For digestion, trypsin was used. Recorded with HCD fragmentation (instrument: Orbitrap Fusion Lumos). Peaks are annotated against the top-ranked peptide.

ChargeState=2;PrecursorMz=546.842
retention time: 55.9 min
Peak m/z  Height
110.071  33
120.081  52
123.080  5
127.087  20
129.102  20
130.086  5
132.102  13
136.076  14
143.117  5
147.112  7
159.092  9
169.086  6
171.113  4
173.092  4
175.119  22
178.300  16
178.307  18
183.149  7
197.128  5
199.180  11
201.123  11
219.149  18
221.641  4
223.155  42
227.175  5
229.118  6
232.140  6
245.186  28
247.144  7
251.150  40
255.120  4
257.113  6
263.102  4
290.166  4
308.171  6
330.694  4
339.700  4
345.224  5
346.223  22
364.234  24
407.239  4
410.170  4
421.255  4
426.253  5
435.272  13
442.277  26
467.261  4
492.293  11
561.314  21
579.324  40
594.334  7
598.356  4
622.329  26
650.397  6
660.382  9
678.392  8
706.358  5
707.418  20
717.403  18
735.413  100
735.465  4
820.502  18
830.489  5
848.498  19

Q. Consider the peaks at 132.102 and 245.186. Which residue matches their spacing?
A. The gap is 113.084, which matches leucine or isoleucine (L/I), residue mass 113.084.

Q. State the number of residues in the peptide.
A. A total of 11 residues.

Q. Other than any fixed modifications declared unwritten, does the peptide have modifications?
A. No modification to report.

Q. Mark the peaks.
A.
mz,ion
132.102,y1 +L
245.186,y2 +L
251.150,b2 +HI
364.234,b3 +I
435.272,b4 +A
492.293,b5 +G
579.324,b6 +S
290.166,b6++
678.392,b7 +V
339.700,b7++
735.413,b8 +G
848.498,b9 +L
227.175,y2-H2O
346.223,b3-H2O
561.314,b6-H2O
660.382,b7-H2O
330.694,b7-H2O++
717.403,b8-H2O
830.489,b9-H2O
223.155,a2
650.397,a7
707.418,a8
820.502,a9
143.117,int(GL-CO)
171.113,int(GL)
110.071,H immonium

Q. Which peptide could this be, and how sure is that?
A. HIIAGSVGLLL
Assignment confidence: near certain, 99%

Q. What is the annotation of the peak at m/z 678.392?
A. Ion b7 is the peak at m/z 678.392: the first 7 residues (HIIAGSV), charge 1+.